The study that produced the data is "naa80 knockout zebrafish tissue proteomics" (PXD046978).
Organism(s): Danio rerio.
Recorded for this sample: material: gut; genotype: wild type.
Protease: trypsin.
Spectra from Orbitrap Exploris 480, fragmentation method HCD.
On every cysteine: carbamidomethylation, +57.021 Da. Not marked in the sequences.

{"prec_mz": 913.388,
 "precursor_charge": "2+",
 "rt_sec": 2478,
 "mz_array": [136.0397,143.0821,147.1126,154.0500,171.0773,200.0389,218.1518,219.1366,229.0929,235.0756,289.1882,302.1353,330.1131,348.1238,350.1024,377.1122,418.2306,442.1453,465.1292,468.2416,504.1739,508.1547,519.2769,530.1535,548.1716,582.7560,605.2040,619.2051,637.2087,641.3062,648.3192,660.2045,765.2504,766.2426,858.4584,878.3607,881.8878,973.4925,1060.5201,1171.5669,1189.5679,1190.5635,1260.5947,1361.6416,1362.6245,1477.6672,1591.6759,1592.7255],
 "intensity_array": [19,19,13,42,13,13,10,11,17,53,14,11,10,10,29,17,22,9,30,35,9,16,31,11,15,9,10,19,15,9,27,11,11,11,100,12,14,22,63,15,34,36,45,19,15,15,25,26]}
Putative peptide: SM(+15.99)DDTAESDPIETEAAK (99%)
PTMs: oxidation on M2
Calculated monoisotopic mass: 1824.7571 Da
Protein: Succinate--CoA ligase [GDP-forming] subunit beta, mitochondrial (suclg2, F1R7X5)
Residues: 275-291
Species: Danio rerio
Measured neutral mass: 1824.761 Da
Termini: one end was not made by the enzyme
Residues whose order the peaks leave open: S1-M2, P10-I11
Labelled peaks:
143.0821: AA internal
147.1126: y1
171.0773: b2-CH4SO
218.1518: y2
235.0756: b2
289.1882: y3
302.1353: TAE internal
350.1024: b3
418.2306: y4
465.1292: b4
519.2769: y5
548.1716: b5-H2O
619.2051: b6-H2O
637.2087: b6
648.3192: y6
858.4584: y8
973.4925: y9
1060.5201: y10
1171.5669: y11-H2O
1189.5679: y11
1190.5635: y11 13C
1260.5947: y12
1361.6416: y13
1591.6759: y15